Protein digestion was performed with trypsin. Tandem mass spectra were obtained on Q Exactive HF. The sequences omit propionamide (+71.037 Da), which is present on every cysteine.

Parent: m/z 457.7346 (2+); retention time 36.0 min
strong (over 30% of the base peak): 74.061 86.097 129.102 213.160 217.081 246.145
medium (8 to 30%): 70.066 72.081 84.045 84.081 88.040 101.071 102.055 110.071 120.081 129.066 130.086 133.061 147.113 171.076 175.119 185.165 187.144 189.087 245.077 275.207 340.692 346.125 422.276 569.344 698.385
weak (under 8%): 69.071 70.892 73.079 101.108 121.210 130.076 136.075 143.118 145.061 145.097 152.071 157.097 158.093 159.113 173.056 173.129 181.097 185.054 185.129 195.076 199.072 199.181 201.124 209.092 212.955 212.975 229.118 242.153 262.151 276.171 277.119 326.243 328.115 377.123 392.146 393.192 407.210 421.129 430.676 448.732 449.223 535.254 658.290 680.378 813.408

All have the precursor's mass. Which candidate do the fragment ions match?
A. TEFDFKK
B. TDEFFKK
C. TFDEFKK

B.

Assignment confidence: very strong, 99%
Marked peaks:
* 74.06 = a1
* 84.05 = E-H2O immonium
* 84.08 = K-NH3 immonium
* 88.04 = D immonium
* 101.11 = K immonium
* 102.06 = E immonium
* 120.08 = F immonium
* 129.10 = y1-H2O
* 130.09 = y1-NH3
* 147.11 = y1
* 189.09 = a2
* 199.07 = b2-H2O
* 217.08 = b2
* 275.21 = y2
* 328.12 = b3-H2O
* 340.69 = y5-H2O++
* 346.13 = b3
* 392.15 = internal DEF
* 407.21 = y6++
* 422.28 = y3
* 448.73 = precursor-H2O++
* 449.22 = precursor-NH3++
* 569.34 = y4
* 680.38 = y5-H2O
* 698.39 = y5
* 813.41 = y6